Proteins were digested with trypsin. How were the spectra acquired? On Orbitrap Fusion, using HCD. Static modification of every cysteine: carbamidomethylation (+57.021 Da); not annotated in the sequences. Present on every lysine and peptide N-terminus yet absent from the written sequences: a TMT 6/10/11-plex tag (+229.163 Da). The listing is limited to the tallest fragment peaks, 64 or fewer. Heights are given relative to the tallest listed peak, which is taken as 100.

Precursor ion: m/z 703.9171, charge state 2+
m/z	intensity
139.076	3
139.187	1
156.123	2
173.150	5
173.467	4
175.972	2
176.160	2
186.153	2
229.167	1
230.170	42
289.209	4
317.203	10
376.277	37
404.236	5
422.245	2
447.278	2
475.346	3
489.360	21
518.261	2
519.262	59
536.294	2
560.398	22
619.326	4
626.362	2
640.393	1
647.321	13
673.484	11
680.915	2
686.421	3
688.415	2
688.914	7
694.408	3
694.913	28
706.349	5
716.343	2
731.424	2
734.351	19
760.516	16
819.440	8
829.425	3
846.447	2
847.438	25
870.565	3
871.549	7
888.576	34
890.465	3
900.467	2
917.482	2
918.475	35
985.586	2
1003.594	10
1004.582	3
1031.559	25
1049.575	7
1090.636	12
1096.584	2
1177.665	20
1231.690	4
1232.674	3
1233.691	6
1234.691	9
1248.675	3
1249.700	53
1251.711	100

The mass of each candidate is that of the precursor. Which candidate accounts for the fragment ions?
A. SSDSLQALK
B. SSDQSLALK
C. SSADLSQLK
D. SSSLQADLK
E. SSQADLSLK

(B)
b and y ions with a match: 12 for A, 16 for B, 8 for C, 8 for D and 8 for E.

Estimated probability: 0.99
Peak annotations:
376.277: y1
489.360: y2
560.398: y3
673.484: y4
760.516: y5
888.576: y6
1003.594: y7
1090.636: y8
317.203: b1
404.236: b2
519.262: b3
647.321: b4
734.351: b5
847.438: b6
918.475: b7
1031.559: b8
870.565: y6-H2O
871.549: y6-NH3
985.586: y7-H2O
716.343: b5-H2O
829.425: b6-H2O
900.467: b7-H2O
289.209: a1
619.326: a4
819.440: a6
694.913: parent-H2O 2+
230.170: cleaved tag